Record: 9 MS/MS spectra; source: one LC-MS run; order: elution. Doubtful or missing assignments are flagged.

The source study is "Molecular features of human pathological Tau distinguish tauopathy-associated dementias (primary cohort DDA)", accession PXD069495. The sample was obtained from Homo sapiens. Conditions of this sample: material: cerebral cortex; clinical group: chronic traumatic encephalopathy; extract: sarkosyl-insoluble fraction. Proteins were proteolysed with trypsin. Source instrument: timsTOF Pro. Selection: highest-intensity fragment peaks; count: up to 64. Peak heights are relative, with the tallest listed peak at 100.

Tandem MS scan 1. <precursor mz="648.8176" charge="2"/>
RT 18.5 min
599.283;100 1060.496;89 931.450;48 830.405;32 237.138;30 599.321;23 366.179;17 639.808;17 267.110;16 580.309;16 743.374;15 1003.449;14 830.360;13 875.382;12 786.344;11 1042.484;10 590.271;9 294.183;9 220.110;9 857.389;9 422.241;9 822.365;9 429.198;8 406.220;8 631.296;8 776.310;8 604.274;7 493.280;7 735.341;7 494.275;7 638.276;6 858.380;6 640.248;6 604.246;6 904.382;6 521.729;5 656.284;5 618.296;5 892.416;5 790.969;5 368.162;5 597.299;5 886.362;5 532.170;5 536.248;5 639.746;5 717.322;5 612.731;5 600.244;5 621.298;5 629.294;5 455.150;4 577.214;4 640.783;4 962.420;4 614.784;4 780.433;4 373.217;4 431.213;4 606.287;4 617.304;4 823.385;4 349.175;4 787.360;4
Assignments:
b2 237.138
HE internal 267.110
y2 294.183
b3 366.179
y3 422.241
b8-H2O++ 429.198
y4 493.280
b5-H2O 536.248
y5 580.309
y10-H2O++ 590.271
y10++ 599.283
precursor-H2O++ 639.808
b6 717.322
y6 743.374
b7-H2O 786.344
y7 830.405
b8-H2O 857.389
b8 875.382
y8 931.450
b9 1003.449
y9-H2O 1042.484
y9 1060.496
Candidates:
* VHETSYSAQFK (99%)
Calculated monoisotopic mass: 1295.6146 Da | Intensity explained: 66% | Backbone bonds with an ion: 9 of 10 | Precursor neutral mass: 1295.621 Da

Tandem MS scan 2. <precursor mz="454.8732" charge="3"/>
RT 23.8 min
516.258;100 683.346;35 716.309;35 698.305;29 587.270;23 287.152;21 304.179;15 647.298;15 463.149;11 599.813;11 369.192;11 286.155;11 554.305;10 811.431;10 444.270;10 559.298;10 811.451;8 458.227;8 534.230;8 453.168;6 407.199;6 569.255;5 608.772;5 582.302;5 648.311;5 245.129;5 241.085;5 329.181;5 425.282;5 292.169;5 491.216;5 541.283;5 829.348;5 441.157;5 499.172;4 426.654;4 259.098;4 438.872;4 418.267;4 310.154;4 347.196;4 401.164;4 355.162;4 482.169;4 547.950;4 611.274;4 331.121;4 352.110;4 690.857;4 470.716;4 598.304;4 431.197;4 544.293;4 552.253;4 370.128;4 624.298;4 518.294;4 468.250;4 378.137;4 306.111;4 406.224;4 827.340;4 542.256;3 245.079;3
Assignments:
EE(-18.01) internal 241.085
b2-NH3 287.152
b2 304.179
y3-H2O 329.181
y3 347.196
RPD internal 369.192
EEE(-18.01) internal 370.128
y4 458.227
EEE(-18.01)E internal 499.172
b4 516.258
y5-H2O 569.255
y5 587.270
b5 647.298
y6-H2O 698.305
y6 716.309
y7-H2O 829.348
Candidates:
* FRPDMEEE(-18.01)EAK (50%)
* FRPDMEE(-18.01)EEAK (25%)
* FRPDMEEEE(-18.01)AK (10%)
Precursor neutral mass: 1361.598 Da

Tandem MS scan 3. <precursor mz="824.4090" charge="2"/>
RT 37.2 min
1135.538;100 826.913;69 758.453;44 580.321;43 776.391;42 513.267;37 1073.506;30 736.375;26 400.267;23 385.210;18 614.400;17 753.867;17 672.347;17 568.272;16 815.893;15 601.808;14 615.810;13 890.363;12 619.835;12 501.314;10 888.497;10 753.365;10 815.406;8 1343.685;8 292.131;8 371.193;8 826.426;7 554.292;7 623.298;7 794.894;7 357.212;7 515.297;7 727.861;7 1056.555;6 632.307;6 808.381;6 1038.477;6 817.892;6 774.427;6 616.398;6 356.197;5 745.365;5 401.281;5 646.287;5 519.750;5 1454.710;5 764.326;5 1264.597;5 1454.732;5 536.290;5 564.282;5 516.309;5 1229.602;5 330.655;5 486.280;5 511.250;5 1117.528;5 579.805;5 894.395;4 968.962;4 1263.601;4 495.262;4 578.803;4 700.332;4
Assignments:
a4 357.212
LEQ internal 371.193
b4 385.210
y3 400.267
b5-H2O 495.262
y4 501.314
b5 513.267
y9++ 519.750
y10++ 568.272
y5 614.400
y11-H2O++ 623.298
y11++ 632.307
y13++ 753.365
y13++ 13C 753.867
y7 758.453
precursor-H2O++ 815.406
precursor-NH3++ 815.893
b8 890.363
y9 1038.477
y10-H2O 1117.528
y10 1135.538
y11 1263.601
y11 13C 1264.597
Candidates:
* AALEQPC(+47.98)EGSLTRPK (90%)
Calculated monoisotopic mass: 1646.7934 Da | Intensity explained: 46% | Backbone bonds with an ion: 8 of 14 | Precursor neutral mass: 1646.803 Da

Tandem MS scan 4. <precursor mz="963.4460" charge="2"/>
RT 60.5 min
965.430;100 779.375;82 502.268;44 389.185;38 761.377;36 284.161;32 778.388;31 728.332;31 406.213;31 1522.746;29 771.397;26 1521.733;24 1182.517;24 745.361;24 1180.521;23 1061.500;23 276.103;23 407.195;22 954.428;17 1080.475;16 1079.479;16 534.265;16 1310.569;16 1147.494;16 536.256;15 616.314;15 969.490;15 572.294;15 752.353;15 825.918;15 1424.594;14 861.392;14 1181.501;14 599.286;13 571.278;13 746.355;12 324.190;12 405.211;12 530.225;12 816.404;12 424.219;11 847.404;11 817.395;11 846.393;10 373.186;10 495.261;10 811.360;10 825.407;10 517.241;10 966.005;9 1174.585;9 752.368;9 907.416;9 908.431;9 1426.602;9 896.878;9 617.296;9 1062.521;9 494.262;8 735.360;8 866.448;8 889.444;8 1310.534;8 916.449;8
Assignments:
b2 276.103
b3 389.185
y3-NH3 407.195
y3 424.219
b4 502.268
y4-H2O 517.241
b5-NH3 599.286
b5 616.314
b6-NH3 728.332
b6 745.361
y6 779.375
b7 846.393
b7 13C 847.404
y7 908.431
precursor-H2O++ 954.428
y9 1080.475
b10 1147.494
y10 1181.501
y11 1310.569
y12 1424.594
Candidates:
* TC(+71.04)LLNETGDEPFQ(-17.03)YKN (55%)
* TC(+71.04)LLNETGDEPFQYKN(-17.03) (20%)
Precursor neutral mass: 1924.877 Da

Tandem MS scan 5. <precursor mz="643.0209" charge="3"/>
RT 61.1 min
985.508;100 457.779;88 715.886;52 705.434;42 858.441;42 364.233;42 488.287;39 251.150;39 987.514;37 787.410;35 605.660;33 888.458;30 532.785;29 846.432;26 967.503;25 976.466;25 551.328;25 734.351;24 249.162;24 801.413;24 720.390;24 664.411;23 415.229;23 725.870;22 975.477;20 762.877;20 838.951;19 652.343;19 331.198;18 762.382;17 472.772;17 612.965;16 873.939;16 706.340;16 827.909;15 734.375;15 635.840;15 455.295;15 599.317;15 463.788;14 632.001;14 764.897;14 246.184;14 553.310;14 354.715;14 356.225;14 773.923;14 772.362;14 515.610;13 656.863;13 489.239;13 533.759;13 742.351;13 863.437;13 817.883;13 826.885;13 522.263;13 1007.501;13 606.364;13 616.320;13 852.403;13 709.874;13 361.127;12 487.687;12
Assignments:
b2 251.150
b3 364.233
y4 488.287
y10-H2O++ 532.785
y5-NH3 599.317
b5 606.364
y13-H2O++ 652.343
b6 705.434
b14++ 720.390
y14++ 725.870
y7 787.410
y16++ 838.951
y8 888.458
y9-H2O 967.503
y9 985.508
Candidates:
* LHIIEVGT(-18.01)PPTGNQPFPK (80%)
Precursor neutral mass: 1926.041 Da

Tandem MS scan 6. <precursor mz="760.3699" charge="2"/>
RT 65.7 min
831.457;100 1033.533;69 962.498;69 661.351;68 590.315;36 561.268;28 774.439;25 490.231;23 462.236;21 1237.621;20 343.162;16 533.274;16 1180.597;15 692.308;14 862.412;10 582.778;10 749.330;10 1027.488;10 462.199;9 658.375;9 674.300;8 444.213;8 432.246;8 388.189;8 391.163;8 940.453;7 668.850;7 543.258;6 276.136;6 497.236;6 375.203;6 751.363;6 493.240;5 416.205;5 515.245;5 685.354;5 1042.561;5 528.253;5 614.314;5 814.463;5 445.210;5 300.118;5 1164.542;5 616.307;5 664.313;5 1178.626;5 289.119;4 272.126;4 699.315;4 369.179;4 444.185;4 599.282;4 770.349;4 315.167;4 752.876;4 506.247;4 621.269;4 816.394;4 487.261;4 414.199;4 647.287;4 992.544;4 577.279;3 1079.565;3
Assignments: none
Candidates: no reliable match
Precursor neutral mass: 1518.725 Da

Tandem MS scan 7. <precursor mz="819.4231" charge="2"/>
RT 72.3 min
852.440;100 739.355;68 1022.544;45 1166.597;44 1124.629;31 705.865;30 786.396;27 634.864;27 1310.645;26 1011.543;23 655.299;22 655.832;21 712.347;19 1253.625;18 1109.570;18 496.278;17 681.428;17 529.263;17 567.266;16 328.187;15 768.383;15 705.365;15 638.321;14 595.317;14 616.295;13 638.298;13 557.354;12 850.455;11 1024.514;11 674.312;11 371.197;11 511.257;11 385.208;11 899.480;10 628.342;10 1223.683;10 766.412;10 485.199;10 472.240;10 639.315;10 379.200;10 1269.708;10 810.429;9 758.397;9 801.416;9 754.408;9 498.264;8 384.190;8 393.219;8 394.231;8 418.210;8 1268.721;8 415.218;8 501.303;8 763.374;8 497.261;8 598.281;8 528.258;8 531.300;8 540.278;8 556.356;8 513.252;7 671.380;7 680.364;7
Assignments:
b3 328.187
b4 385.208
y3 393.219
b5 472.240
b6-H2O 511.257
b6 529.263
y4 567.266
b7-H2O 598.281
b7 616.295
y5 638.298
b8-H2O 655.299
y13++ 655.832
y14++ 705.365
y6 739.355
b9-H2O 768.383
b9 786.396
precursor-H2O++ 810.429
y7 852.440
b10 899.480
y9 1022.544
y10 1109.570
y11 1166.597
y12 1253.625
y13 1310.645
Candidates:
* LDVGSGSGILTAC(+71.04)FAR (99%)
Calculated monoisotopic mass: 1636.8243 Da | Intensity explained: 54% | Backbone bonds with an ion: 11 of 15 | Precursor neutral mass: 1636.832 Da

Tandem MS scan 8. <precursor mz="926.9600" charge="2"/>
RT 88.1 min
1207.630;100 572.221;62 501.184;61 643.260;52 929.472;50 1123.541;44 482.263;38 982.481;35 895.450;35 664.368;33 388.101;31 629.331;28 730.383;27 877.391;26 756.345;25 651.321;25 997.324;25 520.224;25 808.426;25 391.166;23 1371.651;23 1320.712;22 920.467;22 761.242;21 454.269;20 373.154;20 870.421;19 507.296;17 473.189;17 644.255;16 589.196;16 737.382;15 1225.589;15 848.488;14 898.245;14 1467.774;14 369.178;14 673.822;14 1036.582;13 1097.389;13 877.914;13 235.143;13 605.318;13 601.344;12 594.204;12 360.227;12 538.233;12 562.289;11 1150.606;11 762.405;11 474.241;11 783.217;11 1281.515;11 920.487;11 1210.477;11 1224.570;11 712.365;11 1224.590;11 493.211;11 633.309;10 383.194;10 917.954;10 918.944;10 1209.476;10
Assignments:
y3 360.227
b4 383.194
a5 454.269
b5 482.263
y4 507.296
b6 629.331
b7-H2O 712.365
b7 730.383
y15++ 870.421
precursor-H2O++ 917.954
y9 1123.541
y10 1224.590
y10 13C 1225.589
y11 1371.651
Candidates:
* LPN(+0.98)GVFTPDFQEFVNK (85%)
Calculated monoisotopic mass: 1851.9043 Da | Intensity explained: 21% | Backbone bonds with an ion: 7 of 15 | Precursor neutral mass: 1851.905 Da

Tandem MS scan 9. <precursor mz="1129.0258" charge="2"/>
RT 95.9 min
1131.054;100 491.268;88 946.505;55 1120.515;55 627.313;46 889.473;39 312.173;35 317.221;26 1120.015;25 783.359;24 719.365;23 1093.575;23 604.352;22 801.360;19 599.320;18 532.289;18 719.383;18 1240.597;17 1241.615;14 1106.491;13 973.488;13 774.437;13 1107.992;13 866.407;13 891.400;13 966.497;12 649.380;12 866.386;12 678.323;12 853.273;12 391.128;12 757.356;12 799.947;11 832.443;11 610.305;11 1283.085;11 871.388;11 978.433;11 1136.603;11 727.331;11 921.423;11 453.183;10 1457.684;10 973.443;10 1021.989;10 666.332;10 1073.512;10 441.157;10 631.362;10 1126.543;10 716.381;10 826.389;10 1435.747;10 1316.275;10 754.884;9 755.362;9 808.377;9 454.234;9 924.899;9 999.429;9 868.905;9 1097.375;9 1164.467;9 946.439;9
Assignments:
y3 317.221
C(+71.04)SE internal 391.128
y4 491.268
a5 599.320
y5 604.352
b5 627.313
y6 719.383
b6-H2O 783.359
b6 801.360
y8 889.473
y9 946.505
b8-H2O 999.429
y10 1093.575
precursor-H2O++ 1120.015
precursor-NH3++ 1120.515
b9 1164.467
y11 1240.597
Candidates:
* (+26.02)-LWVDSC(+71.04)SEM(+15.99)FGGLDIC(+71.04)AVK (85%)
Calculated monoisotopic mass: 2256.0265 Da | Intensity explained: 44% | Backbone bonds with an ion: 10 of 18 | Precursor neutral mass: 2256.037 Da